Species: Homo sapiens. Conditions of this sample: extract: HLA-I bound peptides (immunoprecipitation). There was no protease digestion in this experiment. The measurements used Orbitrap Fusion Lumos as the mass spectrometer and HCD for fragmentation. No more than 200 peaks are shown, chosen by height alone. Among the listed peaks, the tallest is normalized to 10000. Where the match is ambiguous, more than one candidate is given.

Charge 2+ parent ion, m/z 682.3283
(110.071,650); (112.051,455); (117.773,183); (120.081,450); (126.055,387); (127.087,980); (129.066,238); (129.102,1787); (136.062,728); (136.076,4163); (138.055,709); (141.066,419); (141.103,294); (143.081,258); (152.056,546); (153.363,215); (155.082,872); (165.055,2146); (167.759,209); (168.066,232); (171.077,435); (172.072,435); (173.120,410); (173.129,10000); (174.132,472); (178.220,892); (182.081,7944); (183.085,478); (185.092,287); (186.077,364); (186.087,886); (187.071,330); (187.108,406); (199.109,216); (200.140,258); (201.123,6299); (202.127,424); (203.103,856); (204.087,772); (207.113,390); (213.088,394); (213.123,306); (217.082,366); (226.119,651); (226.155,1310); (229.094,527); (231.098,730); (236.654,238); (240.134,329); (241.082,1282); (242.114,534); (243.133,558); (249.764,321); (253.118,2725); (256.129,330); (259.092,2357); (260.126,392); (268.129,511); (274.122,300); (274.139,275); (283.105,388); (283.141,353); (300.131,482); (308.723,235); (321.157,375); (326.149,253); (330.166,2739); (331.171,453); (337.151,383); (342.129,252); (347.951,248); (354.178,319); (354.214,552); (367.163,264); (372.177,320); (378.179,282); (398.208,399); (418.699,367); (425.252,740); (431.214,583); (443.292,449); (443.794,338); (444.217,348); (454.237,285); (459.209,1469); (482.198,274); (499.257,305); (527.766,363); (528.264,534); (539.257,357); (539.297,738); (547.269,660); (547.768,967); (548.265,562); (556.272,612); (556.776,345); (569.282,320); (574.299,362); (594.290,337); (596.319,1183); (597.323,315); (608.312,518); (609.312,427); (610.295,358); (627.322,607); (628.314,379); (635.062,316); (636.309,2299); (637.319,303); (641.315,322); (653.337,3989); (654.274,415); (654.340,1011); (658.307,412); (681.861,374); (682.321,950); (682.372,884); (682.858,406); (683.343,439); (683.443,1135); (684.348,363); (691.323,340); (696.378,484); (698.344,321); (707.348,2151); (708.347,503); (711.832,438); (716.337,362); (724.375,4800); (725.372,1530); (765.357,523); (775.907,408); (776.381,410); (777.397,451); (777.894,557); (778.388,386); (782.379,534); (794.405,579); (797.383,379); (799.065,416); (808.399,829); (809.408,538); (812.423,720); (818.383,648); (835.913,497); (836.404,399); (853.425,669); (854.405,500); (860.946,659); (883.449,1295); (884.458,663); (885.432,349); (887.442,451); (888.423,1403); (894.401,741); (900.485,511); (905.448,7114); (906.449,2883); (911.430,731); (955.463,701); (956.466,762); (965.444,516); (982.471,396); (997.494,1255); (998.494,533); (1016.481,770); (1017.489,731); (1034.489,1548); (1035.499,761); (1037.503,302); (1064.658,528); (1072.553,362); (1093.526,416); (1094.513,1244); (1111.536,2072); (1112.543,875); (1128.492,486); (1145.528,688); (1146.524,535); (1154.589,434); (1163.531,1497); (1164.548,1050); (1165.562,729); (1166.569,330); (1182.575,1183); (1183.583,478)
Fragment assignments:
y1: 182.081
y2: 253.118
y4: 367.163
y8: 808.399
y9: 905.448
y10: 1034.489
y11: 1163.531
b2: 201.123
b3: 330.166
b4: 459.209
b8: 883.449
b9: 997.494
b10^2: 527.766
b11: 1111.536
b11^2: 556.272
b12: 1182.575
y9-NH3: 888.423
y10-H2O: 1016.481
y11-H2O: 1145.528
b7-H2O: 794.405
b11-H2O: 1093.526
b11-NH3: 1094.513
b11-H2O^2: 547.269
a2: 173.129
a4: 431.214
int GA: 129.066
int NG: 172.072
int AN: 186.087
int PK: 226.155
int NGG: 229.094
int EE-CO: 231.098
int EE-H2O: 241.082
int LE: 243.133
int EE: 259.092
int ANGG: 300.131
int PKQ: 354.214
int LEE: 372.177
int PKQA: 425.252
int PKQAN: 539.297
int PKQANG: 596.319
Imm-Y: 136.076
a2 13C: 174.132
y1 13C: 183.085
b2 13C: 202.127
b3 13C: 331.171
b11^2 13C: 556.776
int PKQANG 13C: 597.323
y8 13C: 809.408
b8 13C: 884.458
y9 13C: 906.449
b9 13C: 998.494
y10-H2O 13C: 1017.489
y10 13C: 1035.499
b11 13C: 1112.543
y11-H2O 13C: 1146.524
b12 13C: 1183.583
Peptide call: SLEEPKQANGGAY
Confidence: confident, 99%
Modifications: none
Elemental formula: C58H90N16O22
Error: +0.4 ppm
Protein's organism: Homo sapiens
Residues the ladder does not order: S1-L2, K6-A8